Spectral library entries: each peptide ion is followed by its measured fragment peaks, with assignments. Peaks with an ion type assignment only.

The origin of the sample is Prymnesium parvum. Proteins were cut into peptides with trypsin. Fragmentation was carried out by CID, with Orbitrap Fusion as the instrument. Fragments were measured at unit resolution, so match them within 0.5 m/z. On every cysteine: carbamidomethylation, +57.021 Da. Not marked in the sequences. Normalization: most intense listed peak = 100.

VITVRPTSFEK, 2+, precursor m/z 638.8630
185.16	9	a2
213.13	14	b2
314.22	14	b3
423.29	13	y3
569.43	31	b5
611.40	10	y5
630.34	100	parent-H2O²⁺
708.21	41	y6
854.47	14	b8
864.52	17	y7
946.51	9	y8-NH3
1001.70	49	b9
1064.65	71	y9
1130.60	65	b10
1131.52	40	b10 isotope
Conf.: firm

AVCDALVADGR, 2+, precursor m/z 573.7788
175.16	3	y1
232.16	15	y2
331.14	16	b3
347.20	49	y3
418.29	99	y4
419.23	20	y4 isotope
446.15	6	b4
488.76	77	y9²⁺
517.30	100	y5
564.70	30	parent-H2O²⁺
602.30	5	a6
630.32	84	y6 or b6
701.44	16	y7
702.39	5	y7 isotope
711.46	4	b7-H2O
729.36	66	b7
730.36	24	b7 isotope
800.42	30	b8
801.33	10	b8 isotope
816.53	20	y8
915.52	10	b9
916.49	6	b9 isotope
972.52	4	b10
976.45	29	y9
977.53	13	y9 isotope
Conf.: firm

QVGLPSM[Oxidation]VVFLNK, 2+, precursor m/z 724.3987
228.10	4	b2
261.15	5	y2
370.22	6	a4
374.27	2	y3
380.21	6	b4-H2O
381.19	8	b4-NH3
398.21	15	b4
399.22	3	b4 isotope
504.28	2	y4-NH3
521.25	11	y4
522.31	3	y4 isotope
525.81	16	y9²⁺
620.36	4	y5
715.38	100	parent-H2O²⁺
927.44	4	b9
1050.59	75	y9
1051.60	28	y9 isotope
1220.70	15	y11
1221.71	10	y11 isotope
Conf.: firm

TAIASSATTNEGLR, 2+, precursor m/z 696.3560
286.09	24	b3
357.11	18	b4
426.24	13	b5-H2O
474.15	16	y4
518.68	56	y10²⁺
584.18	28	b7-H2O
588.27	25	y5
602.24	21	b7
688.33	100	parent-NH3²⁺
790.32	28	y7
861.43	12	y8
948.32	14	y9
1106.69	13	y11
Conf.: firm